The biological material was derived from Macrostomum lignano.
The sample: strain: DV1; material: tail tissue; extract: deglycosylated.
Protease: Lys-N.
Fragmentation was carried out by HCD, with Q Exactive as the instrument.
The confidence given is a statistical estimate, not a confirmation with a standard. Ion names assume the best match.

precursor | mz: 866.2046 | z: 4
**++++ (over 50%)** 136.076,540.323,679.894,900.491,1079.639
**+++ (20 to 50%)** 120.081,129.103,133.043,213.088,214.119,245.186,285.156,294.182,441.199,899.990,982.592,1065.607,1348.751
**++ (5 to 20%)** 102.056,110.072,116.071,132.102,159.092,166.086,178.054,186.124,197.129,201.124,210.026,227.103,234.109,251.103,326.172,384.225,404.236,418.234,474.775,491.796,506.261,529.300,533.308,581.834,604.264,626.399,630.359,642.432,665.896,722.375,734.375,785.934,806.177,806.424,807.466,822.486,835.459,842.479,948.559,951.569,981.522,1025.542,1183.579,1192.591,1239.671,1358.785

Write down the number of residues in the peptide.
30 amino acid residues.

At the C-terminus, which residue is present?
Leucine or isoleucine [L/I].

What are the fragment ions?
102.056 → E immonium
132.102 → y1
133.043 → C(cam) immonium
136.076 → Y immonium
159.092 → W immonium
186.124 → internal VN-CO
197.129 → internal PV
213.088 → internal PD
214.119 → internal VN
227.103 → b2-NH3
245.186 → y2
251.103 → internal YS
294.182 → internal PPV
326.172 → internal PEV
418.234 → b7-NH3++
441.199 → internal PDID
491.796 → y8++
506.261 → internal PPVPD
533.308 → b9++
540.323 → y9++
581.834 → b10++
604.264 → internal PDIDY
626.399 → b5
630.359 → b11++
642.432 → y5
679.894 → b12++
722.375 → internal PPGWRQ
785.934 → b14++
842.479 → b15++
899.990 → b16++
900.491 → b16++ iso1
951.569 → b8
981.522 → b17++
982.592 → y8
1065.607 → b9
1079.639 → y9
1183.579 → b21-NH3++
1239.671 → y10
1358.785 → b12

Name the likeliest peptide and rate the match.
KDIRIPEVNPPVPDIDYSSSC[Carbamidomethyl]PPGWRQILL
Conf.: 99%
Not ruled out: none found

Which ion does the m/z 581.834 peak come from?
The ion b10++ gives the peak at m/z 581.834; it corresponds to the first 10 residues (KDIRIPEVNP), charge 2+.

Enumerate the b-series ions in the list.
b5, b8, b9, b10, b11, b12, b14, b15, b16 and b17.

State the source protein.
Pyruvate carboxylase (A0A1I8GUR2), residues 529 to 558 (other genes whose proteins hold it: 2).